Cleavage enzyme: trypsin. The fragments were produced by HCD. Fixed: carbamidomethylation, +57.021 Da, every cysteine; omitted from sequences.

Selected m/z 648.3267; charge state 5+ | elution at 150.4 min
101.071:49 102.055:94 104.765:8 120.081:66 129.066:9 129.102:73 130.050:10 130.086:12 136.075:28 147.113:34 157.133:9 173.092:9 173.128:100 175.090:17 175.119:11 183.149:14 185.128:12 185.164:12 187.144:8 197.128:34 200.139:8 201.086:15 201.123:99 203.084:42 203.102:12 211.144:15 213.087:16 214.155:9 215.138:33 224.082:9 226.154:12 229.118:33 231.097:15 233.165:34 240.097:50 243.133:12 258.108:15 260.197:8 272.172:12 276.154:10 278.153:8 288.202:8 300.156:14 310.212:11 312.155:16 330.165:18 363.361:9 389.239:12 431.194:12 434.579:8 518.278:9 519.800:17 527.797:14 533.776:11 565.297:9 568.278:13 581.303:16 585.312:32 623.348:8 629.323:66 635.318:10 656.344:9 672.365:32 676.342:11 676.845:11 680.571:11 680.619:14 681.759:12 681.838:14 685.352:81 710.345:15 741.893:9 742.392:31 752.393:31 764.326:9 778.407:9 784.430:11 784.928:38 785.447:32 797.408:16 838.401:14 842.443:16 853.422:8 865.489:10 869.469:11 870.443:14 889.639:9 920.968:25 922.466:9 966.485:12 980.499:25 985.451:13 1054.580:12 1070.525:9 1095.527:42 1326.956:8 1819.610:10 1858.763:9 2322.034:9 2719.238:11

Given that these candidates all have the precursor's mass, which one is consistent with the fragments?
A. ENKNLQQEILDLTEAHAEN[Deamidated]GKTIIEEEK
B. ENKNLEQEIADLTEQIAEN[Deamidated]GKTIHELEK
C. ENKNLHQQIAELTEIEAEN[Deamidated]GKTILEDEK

Option: B; peptide: ENKNLEQEIADLTEQIAEN[Deamidated]GKTIHELEK. Ion types: b and y; matched: 6 for A, 15 for B and 3 for C.

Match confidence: high, 99%
Interpreted peaks:
| m/z | ion |
|---|---|
| 101.071 | imm(Q) |
| 102.055 | a1 |
| 129.102 | y1-H2O |
| 130.086 | y1-NH3 |
| 147.113 | y1 |
| 276.154 | y2 |
| 300.156 | b5++ |
| 312.155 | internal DLT-H2O |
| 330.165 | internal DLT |
| 389.239 | y3 |
| 518.278 | y4 |
| 527.797 | y9++ |
| 581.303 | b5-H2O |
| 585.312 | y10++ |
| 676.342 | y12-H2O++ |
| 676.845 | y12-NH3++ |
| 685.352 | y12++ |
| 710.345 | b6-H2O |
| 741.893 | y13++ |
| 797.408 | y14-NH3++ |
| 838.401 | b7-H2O |
| 869.469 | y7 |
| 870.443 | y15++ |
| 920.968 | y16++ |
| 985.451 | b8 |
| 1054.580 | y9 |
| 1070.525 | y19++ |